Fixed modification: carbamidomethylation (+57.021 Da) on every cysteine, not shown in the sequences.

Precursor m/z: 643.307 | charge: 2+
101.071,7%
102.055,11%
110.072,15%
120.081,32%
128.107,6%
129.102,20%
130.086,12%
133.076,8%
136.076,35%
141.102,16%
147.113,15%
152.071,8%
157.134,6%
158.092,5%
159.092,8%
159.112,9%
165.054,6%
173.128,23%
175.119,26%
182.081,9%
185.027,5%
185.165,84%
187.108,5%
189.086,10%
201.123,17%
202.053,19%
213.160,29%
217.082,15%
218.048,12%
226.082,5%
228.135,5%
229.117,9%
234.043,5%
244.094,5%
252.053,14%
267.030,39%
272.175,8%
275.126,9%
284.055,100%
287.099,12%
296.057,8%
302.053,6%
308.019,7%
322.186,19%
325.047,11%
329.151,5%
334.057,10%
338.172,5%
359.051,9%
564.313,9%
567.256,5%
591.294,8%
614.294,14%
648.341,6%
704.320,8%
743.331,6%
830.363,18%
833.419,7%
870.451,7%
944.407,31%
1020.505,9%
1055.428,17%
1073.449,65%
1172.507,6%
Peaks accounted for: y1 at 175.119, y2 at 322.186, y4 at 614.294, y5 at 743.331, y6 at 830.363, y7 at 944.407, y8 at 1073.449, y9 at 1172.507, b2 at 213.160, y1-17 at 158.092, y8-18 at 1055.428, a2 at 185.165, imm. E at 102.055, imm. F at 120.081, imm. Y at 136.076
Best hit: LVENSEYEFR (prob. 99%)
Mods: none
Chemical formula: C57H84N14O20
Intensity explained: 41%
Cleavages seen: 8 of 9
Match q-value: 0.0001
Taxon: Danio rerio
Order not fixed by the main ion series: Y7-E8

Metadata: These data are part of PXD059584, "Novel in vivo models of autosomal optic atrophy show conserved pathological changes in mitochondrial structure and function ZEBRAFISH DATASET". Sample source (organism): Danio rerio. Sample conditions: material: larval heads. The digestion used trypsin. These spectra were measured on Q Exactive. Multiply charged fragments may be listed at their singly charged m/z, since the data were charge-deconvoluted.